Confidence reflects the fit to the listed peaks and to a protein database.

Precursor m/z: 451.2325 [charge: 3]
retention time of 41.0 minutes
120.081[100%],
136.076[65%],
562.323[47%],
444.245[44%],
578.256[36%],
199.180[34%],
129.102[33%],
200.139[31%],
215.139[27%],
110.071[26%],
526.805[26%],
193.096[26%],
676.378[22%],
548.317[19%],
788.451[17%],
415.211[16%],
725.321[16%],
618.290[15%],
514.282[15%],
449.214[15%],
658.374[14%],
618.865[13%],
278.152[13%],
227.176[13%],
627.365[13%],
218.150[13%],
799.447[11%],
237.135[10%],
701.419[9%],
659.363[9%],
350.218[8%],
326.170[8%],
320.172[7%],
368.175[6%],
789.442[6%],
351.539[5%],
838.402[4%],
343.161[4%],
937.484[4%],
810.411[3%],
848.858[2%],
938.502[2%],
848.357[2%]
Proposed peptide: RYEEFLVHMK
Confidence in the match: 0.99
Next best: none in contention
Calculated monoisotopic mass: 1350.6754 Da
Intensity explained: 48%
Cleavages seen: 7 of 9
Organism: Mus musculus
Neutral mass: 1350.676 Da
Peaks accounted for:
m/z 278.152: y_2
m/z 415.211: y_3
m/z 514.282: y_4
m/z 627.365: y_5
m/z 320.172: b_2
m/z 449.214: b_3
m/z 578.256: b_4
m/z 725.321: b_5
m/z 838.402: b_6
m/z 937.484: b_7
m/z 129.102: y_1-H2O
m/z 810.411: a_6
m/z 237.135: internal VH
m/z 350.218: internal LVH
m/z 368.175: internal VHM
m/z 110.071: immonium H
m/z 120.081: immonium F
m/z 136.076: immonium Y

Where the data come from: The origin of the sample is Mus musculus. The proteins had been digested by trypsin. Spectra from Q Exactive HF-X, fragmentation method HCD.